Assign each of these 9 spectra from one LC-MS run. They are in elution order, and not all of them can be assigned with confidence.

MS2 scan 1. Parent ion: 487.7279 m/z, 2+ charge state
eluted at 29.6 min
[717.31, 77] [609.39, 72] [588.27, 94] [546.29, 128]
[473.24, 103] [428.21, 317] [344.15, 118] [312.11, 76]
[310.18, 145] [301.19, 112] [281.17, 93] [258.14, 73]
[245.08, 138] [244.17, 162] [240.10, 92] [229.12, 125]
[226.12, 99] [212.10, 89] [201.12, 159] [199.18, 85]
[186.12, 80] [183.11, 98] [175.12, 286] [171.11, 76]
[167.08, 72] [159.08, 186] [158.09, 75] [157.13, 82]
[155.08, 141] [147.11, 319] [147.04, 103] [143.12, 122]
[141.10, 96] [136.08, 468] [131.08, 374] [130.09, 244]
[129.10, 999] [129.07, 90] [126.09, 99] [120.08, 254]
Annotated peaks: 129.10 -> y1-H2O | 130.09 -> y1-NH3 | 131.08 -> a2 | 136.08 -> imm. Y | 147.11 -> y1 | 159.08 -> b2 | 258.14 -> b3 | 310.18 -> y2 | 344.15 -> internal VED | 473.24 -> y3 | 588.27 -> y4 | 717.31 -> y5
Likeliest peptide: SAVEDYYK (confidence 0.99)
Molecular formula: C44H63N9O16 | Precursor mass error: +2.0 ppm | Protein match: GPI anchored protein, putative (NFIA_106410, A1CX01) | Observed mass: 973.441 Da | Specificity: one end was not made by the enzyme

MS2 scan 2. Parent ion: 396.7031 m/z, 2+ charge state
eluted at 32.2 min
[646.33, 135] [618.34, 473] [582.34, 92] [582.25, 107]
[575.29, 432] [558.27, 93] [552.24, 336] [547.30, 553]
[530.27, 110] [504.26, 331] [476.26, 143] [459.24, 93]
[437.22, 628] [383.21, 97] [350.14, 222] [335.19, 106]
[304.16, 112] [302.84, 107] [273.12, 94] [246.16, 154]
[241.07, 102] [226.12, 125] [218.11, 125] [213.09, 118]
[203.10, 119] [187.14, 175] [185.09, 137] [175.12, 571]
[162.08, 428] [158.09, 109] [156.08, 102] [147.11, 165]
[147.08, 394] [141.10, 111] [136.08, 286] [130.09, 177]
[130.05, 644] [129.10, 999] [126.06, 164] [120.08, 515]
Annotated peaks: 120.08 -> imm. F | 130.05 -> y1-NH3 | 147.08 -> y1 | 218.11 -> y2 | 476.26 -> a4 | 504.26 -> b4 | 547.30 -> a5 | 558.27 -> b5-NH3 | 575.29 -> b5 | 618.34 -> a6 | 646.33 -> b6
Likeliest peptide: REFAAAQ (confidence 0.90)
Molecular formula: C34H53N11O11 | Precursor mass error: -1.2 ppm | Observed mass: 791.392 Da | Specificity: one end was not made by the enzyme

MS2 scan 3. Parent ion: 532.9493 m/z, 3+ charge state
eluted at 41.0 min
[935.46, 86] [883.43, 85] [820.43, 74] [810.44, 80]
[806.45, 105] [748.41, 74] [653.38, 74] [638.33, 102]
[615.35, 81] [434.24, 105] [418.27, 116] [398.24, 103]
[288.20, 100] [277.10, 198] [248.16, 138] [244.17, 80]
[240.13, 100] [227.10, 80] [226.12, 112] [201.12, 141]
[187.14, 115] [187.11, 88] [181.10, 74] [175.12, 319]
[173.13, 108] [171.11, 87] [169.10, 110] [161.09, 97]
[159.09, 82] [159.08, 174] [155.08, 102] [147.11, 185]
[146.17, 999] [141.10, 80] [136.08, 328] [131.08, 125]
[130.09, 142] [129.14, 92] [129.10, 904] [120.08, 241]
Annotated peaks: 120.08 -> imm. F | 161.09 -> a2 | 175.12 -> y1 | 434.24 -> y4 | 615.35 -> b6 | 638.33 -> y6 | 883.43 -> y9
Likeliest peptide: STAKNLVGTSGFTSAR (confidence 0.85); alternatively other (confidence 0.15)
Molecular formula: C67H113N21O24 | Precursor mass error: -0.4 ppm | Observed mass: 1595.826 Da | Specificity: one end was not made by the enzyme

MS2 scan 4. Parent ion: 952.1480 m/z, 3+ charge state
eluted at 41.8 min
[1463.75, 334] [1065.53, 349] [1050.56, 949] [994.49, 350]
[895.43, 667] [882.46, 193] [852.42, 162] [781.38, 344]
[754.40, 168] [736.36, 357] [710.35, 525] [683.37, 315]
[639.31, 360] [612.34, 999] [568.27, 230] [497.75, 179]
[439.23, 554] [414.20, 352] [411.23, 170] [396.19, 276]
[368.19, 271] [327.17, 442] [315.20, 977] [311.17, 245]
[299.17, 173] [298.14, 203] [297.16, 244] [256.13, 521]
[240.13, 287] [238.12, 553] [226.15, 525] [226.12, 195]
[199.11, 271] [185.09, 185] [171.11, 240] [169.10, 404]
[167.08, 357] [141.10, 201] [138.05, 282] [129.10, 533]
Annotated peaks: 141.10 -> a2 | 167.08 -> internal PS-H2O | 169.10 -> b2 | 171.11 -> internal VA | 185.09 -> internal PS | 199.11 -> internal PT | 226.12 -> internal QP | 226.15 -> internal PK | 238.12 -> internal APS-H2O | 240.13 -> b3 | 256.13 -> internal APS | 297.16 -> internal QPA | 298.14 -> internal PAE | 311.17 -> b4 | 315.20 -> y3 | 327.17 -> internal APSA | 368.19 -> internal PAAAG | 411.23 -> a6 | 414.20 -> internal PTSQ | 439.23 -> b6 | 612.34 -> y6 | 639.31 -> b8 | 683.37 -> y7 | 710.35 -> b9 | 754.40 -> y8 | 781.38 -> b10 | 882.46 -> y10 | 895.43 -> b11 | 994.49 -> b12 | 1050.56 -> y12 | 1065.53 -> b13 | 1463.75 -> y16
Likeliest peptide: APAAAGAEAANVAPSAAPTSQPAGAAAPAEPKA (confidence 0.98)
Molecular formula: C122H196N36O43 | Precursor mass error: -1.2 ppm | Protein match: Actin cytoskeleton protein (VIP1), putative (NFIA_085450, A1DGT4) | Observed mass: 2853.422 Da | Specificity: one end was not made by the enzyme

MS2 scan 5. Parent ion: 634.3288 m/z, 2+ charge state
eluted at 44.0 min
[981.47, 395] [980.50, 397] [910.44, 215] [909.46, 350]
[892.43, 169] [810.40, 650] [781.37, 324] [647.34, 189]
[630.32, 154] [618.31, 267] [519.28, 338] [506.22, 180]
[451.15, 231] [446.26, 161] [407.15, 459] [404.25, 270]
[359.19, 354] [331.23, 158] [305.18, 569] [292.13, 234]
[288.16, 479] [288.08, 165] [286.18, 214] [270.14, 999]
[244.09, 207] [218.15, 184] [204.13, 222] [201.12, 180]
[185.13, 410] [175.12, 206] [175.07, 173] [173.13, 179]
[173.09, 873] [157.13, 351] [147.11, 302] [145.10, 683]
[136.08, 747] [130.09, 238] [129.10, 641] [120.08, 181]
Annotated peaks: 129.10 -> y1-H2O | 130.09 -> y1-NH3 | 136.08 -> imm. Y | 147.11 -> y1 | 157.13 -> internal IA-CO | 173.13 -> internal SI-CO | 175.07 -> b2 | 185.13 -> internal IA | 201.12 -> internal SI | 204.13 -> y2 | 244.09 -> internal QD | 270.14 -> b3-H2O | 288.16 -> b3 | 292.13 -> internal YQ | 305.18 -> y3 | 359.19 -> b4 | 404.25 -> y4 | 407.15 -> internal YQD | 506.22 -> internal VYQD | 519.28 -> y5 | 630.32 -> y6-NH3 | 647.34 -> y6 | 810.40 -> y7 | 909.46 -> y8 | 980.50 -> y9
Likeliest peptide: SSIAVYQDVTGK (confidence 0.99)
Molecular formula: C55H90N14O20 | Precursor mass error: -2.0 ppm | Observed mass: 1266.643 Da | Specificity: one end was not made by the enzyme

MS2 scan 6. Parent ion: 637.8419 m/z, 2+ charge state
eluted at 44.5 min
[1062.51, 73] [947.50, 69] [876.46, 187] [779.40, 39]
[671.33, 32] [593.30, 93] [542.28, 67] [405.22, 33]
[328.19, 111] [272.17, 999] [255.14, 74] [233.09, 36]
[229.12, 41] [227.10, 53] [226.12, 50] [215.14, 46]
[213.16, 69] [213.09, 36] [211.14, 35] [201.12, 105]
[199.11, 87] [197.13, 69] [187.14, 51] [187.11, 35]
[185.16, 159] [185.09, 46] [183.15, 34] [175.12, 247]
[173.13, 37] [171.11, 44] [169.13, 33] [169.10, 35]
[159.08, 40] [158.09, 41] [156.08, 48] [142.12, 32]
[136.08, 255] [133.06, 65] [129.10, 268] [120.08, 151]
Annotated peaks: 136.08 -> imm. Y | 185.16 -> a2 | 213.16 -> b2 | 328.19 -> b3 | 593.30 -> y5 | 779.40 -> y7 | 876.46 -> y8 | 947.50 -> y9 | 1062.51 -> y10
Likeliest peptide: IVDAPSVPTRGY (confidence 0.80); alternatively other (confidence 0.20)
Observed mass: 1273.669 Da

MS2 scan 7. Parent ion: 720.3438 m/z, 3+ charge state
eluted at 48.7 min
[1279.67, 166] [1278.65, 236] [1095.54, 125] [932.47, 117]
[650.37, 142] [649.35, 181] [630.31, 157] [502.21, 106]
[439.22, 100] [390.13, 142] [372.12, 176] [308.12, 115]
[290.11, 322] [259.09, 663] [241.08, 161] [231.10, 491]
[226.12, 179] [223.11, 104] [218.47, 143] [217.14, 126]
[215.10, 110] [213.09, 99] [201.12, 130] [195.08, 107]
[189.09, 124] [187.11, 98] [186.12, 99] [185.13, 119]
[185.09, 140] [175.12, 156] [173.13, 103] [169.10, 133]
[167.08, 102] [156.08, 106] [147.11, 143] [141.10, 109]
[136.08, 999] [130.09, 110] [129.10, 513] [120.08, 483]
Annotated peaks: 129.10 -> y1-H2O | 130.09 -> y1-NH3 | 136.08 -> imm. Y | 141.10 -> internal AP-CO | 147.11 -> y1 | 167.08 -> internal PS-H2O | 169.10 -> internal AP | 185.09 -> internal PS | 189.09 -> internal ST | 231.10 -> a2 | 241.08 -> b2-H2O | 259.09 -> b2 | 290.11 -> internal GSY-H2O | 308.12 -> internal GSY | 372.12 -> b3-H2O | 390.13 -> b3 | 439.22 -> y3 | 502.21 -> internal PSTTD | 649.35 -> y5 | 1278.65 -> y11
Likeliest peptide: EEMLGSYAPSTTDKPIYEK (confidence 0.90)
Molecular formula: C95H147N21O34S | Precursor mass error: -2.1 ppm | Observed mass: 2158.010 Da | Specificity: one end was not made by the enzyme

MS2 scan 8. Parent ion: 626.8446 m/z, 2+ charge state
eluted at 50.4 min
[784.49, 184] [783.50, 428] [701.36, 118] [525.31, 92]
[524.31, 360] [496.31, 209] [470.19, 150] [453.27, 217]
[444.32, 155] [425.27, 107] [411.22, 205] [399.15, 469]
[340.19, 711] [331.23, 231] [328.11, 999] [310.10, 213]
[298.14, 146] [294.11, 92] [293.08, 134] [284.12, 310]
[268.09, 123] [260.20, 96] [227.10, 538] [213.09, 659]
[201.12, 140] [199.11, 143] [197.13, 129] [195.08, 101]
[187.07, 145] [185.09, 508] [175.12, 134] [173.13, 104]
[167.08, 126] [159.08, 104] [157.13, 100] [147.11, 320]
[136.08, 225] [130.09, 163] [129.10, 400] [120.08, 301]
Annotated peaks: 129.10 -> y1-H2O | 130.09 -> y1-NH3 | 147.11 -> y1 | 159.08 -> internal DA-CO | 185.09 -> a2 | 187.07 -> internal DA | 195.08 -> b2-H2O | 199.11 -> internal PE-CO | 213.09 -> b2 | 227.10 -> internal PE | 260.20 -> y2 | 284.12 -> internal PDA | 298.14 -> internal APE | 310.10 -> b3-H2O | 328.11 -> b3 | 331.23 -> y3 | 340.19 -> internal PEI | 399.15 -> b4 | 411.22 -> internal APEI | 444.32 -> y4 | 453.27 -> internal PEII | 470.19 -> b5 | 783.50 -> y7
Likeliest peptide: DPDAAPEIIAIK (confidence 0.75); alternatively DPDAAPEIIALK (confidence 0.25)
Mass alone cannot separate the I and L versions.
Observed mass: 1251.675 Da

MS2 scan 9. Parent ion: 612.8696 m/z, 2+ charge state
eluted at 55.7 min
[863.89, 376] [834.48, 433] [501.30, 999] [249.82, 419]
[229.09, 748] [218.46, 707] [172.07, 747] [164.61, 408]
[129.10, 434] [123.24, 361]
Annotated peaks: 129.10 -> y1-H2O | 172.07 -> b2 | 229.09 -> b3 | 501.30 -> y5
Likeliest peptide: NGGLLGVIPVASK (confidence 0.75); alternatively other (confidence 0.25)
Observed mass: 1223.725 Da

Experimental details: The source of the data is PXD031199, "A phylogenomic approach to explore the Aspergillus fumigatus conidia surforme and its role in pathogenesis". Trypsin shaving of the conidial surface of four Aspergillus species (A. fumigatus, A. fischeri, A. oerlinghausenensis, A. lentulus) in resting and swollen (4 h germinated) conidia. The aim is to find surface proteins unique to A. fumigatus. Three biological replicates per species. Digestion was done with trypsin. MS instrument: Q Exactive HF.